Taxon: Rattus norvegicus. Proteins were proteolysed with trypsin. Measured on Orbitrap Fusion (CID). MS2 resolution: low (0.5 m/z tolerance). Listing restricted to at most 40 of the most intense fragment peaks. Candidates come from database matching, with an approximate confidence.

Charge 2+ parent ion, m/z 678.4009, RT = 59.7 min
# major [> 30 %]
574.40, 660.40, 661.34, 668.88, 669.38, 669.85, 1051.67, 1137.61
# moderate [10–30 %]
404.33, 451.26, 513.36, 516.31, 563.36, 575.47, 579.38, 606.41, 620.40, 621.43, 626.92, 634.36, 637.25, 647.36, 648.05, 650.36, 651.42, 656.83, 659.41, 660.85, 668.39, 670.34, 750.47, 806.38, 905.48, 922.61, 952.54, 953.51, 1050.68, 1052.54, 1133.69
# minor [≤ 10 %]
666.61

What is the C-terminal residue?
Lysine, written K.

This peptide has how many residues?
Residues: 7.

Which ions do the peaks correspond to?
451.26 y1 +K[+304.2054], 621.43 y3 +AV, 750.47 y4 +E, 952.54 y6 +SD, 404.33 b1 +[+304.2054]-V, 606.41 b3 +SD, 806.38 b5 +EA, 905.48 b6 +V, 669.85 precursor-H2O++, 953.51 y6 M+1

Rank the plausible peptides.
1. [+304.2054]-VSDEAVK[+304.2054]: 95%

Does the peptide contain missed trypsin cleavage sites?
Zero missed sites.

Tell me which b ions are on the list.
b1, b3, b5 and b6.